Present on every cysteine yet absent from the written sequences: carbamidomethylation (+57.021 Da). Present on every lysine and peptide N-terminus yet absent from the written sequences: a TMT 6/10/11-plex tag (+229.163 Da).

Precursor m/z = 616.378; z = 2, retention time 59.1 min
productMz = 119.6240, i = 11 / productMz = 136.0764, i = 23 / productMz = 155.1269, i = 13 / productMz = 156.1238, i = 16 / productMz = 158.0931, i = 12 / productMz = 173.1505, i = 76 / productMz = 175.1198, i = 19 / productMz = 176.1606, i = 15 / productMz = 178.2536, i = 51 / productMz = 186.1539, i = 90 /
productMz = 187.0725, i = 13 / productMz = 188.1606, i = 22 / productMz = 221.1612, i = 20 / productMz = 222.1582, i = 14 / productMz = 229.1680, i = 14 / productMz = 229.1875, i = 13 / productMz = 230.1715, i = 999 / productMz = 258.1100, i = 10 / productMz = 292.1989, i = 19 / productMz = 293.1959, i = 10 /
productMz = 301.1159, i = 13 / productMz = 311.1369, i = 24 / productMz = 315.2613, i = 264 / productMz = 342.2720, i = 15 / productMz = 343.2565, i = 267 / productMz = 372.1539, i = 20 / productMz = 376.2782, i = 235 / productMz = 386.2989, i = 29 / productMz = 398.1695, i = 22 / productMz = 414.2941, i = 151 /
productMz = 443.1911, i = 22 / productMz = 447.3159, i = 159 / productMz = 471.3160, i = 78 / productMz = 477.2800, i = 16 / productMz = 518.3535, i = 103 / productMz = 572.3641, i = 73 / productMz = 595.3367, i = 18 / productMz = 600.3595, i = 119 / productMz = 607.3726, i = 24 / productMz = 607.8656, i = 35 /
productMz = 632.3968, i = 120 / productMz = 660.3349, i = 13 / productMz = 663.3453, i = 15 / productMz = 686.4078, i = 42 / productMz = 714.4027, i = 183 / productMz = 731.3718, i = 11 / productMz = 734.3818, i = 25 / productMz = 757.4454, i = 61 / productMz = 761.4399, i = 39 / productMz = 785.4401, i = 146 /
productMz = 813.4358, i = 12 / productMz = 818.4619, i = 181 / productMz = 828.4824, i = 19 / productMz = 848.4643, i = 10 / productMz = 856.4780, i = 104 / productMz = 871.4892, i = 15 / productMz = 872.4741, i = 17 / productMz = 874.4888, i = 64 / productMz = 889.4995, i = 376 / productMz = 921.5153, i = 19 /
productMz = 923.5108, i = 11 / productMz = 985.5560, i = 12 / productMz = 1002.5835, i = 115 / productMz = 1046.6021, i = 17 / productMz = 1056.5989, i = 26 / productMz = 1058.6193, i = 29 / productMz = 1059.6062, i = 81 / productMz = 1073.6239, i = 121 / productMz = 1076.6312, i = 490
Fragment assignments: 187.0725 (internal GE), 230.1715 (tag ion), 258.1100 (internal AGE), 301.1159 (internal GEN), 315.2613 (a1), 343.2565 (b1), 372.1539 (internal AGEN), 376.2782 (y1), 386.2989 (a2), 414.2941 (b2), 447.3159 (y2), 471.3160 (b3), 518.3535 (y3), 572.3641 (a4), 600.3595 (b4), 607.3726 (precursor-H2O²⁺), 607.8656 (precursor-NH3²⁺), 632.3968 (y4), 686.4078 (a5), 714.4027 (b5), 757.4454 (a6), 761.4399 (y5), 785.4401 (b6), 818.4619 (y6), 828.4824 (a7), 856.4780 (b7), 871.4892 (y7-H2O), 872.4741 (y7-NH3), 889.4995 (y7)
Top candidate: IAGENAAK
Est. probability: 0.99
PTMs: only the fixed ones | Elemental formula: C48[13C]8H96N12[15N]2O16 | Matched intensity: 71% | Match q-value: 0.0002 | Protein match: Fumarate reductase/succinate dehydrogenase flavoprotein domain protein (Dhaf_2507, B8FUC1) | Residues: 590-597 | Organism: Desulfitobacterium hafniense | Observed mass: 1230.741 Da | Order not shown by the fragments: none

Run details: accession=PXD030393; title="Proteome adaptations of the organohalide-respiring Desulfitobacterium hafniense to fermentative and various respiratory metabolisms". Sample from Desulfitobacterium hafniense DCB-2. Experimental condition: strain: DCB-2; material: cells; extract: OFF-Gel peptide fraction; fraction: 07. The proteins underwent trypsin digestion. Acquisition: HCD on Orbitrap Fusion Lumos.